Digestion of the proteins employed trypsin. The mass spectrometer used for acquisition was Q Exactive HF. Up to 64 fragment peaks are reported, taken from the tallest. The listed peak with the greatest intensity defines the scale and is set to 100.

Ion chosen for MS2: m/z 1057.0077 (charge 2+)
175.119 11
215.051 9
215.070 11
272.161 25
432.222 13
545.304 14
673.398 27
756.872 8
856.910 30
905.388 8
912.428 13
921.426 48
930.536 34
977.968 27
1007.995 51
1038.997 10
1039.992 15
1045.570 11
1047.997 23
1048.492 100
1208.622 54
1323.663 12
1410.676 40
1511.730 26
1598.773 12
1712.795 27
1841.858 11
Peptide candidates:
1. SAIENSTSDYDKEKLQER (0.99)
Formula: C87H141N25O36; Calculated monoisotopic mass: 2111.9971 Da; Error: +1.8 ppm; Bonds covered: 14 of 17; Order taken from the database: S1-A2, K12-E13, Q16-E17
Interpreted peaks:
ion	m/z
y1+	175.119
b3+	272.161
y3+	432.222
y4+	545.304
y5+	673.398
y14++	856.910
b9+	905.388
y15-H2O++	912.428
y15++	921.426
y7+	930.536
y16++	977.968
y8+	1045.570
precursor-H2O++	1047.997
precursor-NH3++	1048.492
y9+	1208.622
y10+	1323.663
y11+	1410.676
y12+	1511.730
y13+	1598.773
y14+	1712.795
y15+	1841.858